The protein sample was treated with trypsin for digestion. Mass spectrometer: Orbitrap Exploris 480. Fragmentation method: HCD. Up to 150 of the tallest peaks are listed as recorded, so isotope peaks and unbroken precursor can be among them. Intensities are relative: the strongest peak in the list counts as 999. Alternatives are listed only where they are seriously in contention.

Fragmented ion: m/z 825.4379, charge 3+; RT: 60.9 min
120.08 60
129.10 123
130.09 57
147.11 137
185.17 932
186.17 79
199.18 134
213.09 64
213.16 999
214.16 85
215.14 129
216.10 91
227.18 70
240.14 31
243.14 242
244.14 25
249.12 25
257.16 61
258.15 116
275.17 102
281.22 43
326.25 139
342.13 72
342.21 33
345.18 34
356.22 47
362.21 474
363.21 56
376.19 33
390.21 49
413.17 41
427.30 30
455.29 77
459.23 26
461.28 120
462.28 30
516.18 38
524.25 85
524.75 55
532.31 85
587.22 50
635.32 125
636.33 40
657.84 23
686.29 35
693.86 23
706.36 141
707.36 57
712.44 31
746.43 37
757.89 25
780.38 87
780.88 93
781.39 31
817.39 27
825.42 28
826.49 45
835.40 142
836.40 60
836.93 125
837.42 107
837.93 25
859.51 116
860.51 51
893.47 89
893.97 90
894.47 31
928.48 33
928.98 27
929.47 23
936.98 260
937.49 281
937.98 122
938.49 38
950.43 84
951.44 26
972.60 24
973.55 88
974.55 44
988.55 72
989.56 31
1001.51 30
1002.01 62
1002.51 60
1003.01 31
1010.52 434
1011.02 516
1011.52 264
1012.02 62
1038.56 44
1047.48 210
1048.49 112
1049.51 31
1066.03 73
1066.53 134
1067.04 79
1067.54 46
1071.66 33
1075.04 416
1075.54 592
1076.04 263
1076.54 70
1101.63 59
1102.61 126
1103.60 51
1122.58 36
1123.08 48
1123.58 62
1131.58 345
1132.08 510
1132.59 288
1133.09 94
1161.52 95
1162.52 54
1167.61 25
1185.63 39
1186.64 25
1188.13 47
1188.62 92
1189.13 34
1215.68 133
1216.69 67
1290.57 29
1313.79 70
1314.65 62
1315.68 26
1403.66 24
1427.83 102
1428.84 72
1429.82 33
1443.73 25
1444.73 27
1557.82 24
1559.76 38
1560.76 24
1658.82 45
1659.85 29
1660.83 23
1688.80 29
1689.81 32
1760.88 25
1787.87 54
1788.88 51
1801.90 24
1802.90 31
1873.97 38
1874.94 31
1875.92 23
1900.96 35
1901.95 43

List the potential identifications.
VLIEFSLLRLENPDEACAVSQK [confident]

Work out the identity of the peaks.
Imm-F at 120.08, y1-H2O at 129.10, y1-NH3 at 130.09, y1 at 147.11, a2 at 185.17, a2 iso1 at 186.17, int. LI-CO at 199.18, int. PD at 213.09, b2 at 213.16, b2 iso1 at 214.16, int. IE-CO at 215.14, int. SQ at 216.10, int. LI at 227.18, int. IE at 243.14, int. IE iso1 at 244.14, y2-H2O at 257.16, y2-NH3 at 258.15, y2 at 275.17, b3 at 326.25, int. PDE at 342.13, y3-NH3 at 345.18, int. LIE at 356.22, y3 at 362.21, y3 iso1 at 363.21, int. IEF at 390.21, int. PDEA at 413.17, a4 at 427.30, b4 at 455.29, y4 at 461.28, y4 iso1 at 462.28, int. PDEAC at 516.18, y10(2+) at 524.25, y10(2+) iso1 at 524.75, y5 at 532.31, int. PDEACA at 587.22, y6 at 635.32, y6 iso1 at 636.33, y7 at 706.36, y7 iso1 at 707.36, y14(2+) at 780.38, y14(2+) iso1 at 780.88, y14(2+) iso2 at 781.39, y8-H2O at 817.39, y8 at 835.40, y8 iso1 at 836.40, y15(2+) at 836.93, y15(2+) iso1 at 837.42, y15(2+) iso2 at 837.93, y16(2+) at 893.47, y16(2+) iso1 at 893.97, y16(2+) iso2 at 894.47, y17-NH3(2+) at 928.48, y17-NH3(2+) iso1 at 928.98, y17-NH3(2+) iso2 at 929.47, y17(2+) at 936.98, y17(2+) iso1 at 937.49, y17(2+) iso2 at 937.98, y17(2+) iso3 at 938.49, y9 at 950.43, y9 iso1 at 951.44, y18-H2O(2+) at 1001.51, y18-NH3(2+) at 1002.01, y18(2+) at 1010.52, y18(2+) iso1 at 1011.02, y18(2+) iso2 at 1011.52, y18(2+) iso3 at 1012.02, y10 at 1047.48, y10 iso1 at 1048.49, y19-H2O(2+) at 1066.03, y19-NH3(2+) at 1066.53, y19-NH3(2+) iso1 at 1067.04, y19-NH3(2+) iso2 at 1067.54, b9 at 1071.66, y19(2+) at 1075.04, y19(2+) iso1 at 1075.54, y19(2+) iso2 at 1076.04, y19(2+) iso3 at 1076.54, y20-H2O(2+) at 1122.58, y20-H2O(2+) iso1 at 1123.08, y20-H2O(2+) iso2 at 1123.58, y20(2+) at 1131.58, y20(2+) iso1 at 1132.08, y20(2+) iso2 at 1132.59, y20(2+) iso3 at 1133.09, y11 at 1161.52, y11 iso1 at 1162.52, y21(2+) at 1188.13, y21(2+) iso1 at 1188.62, y21(2+) iso2 at 1189.13, y12 at 1290.57, b11 at 1313.79, y13 at 1403.66, b12 at 1427.83, b12 iso1 at 1428.84, y14 at 1559.76, y14 iso1 at 1560.76

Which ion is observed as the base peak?
m/z: 213.16 | Ion: b2 | Description: the first 2 residues (VL), charge 1+

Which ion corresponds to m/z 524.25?
The ion y10(2+) gives the peak at m/z 524.25; it corresponds to the last 10 residues (PDEACAVSQK), charge 2+.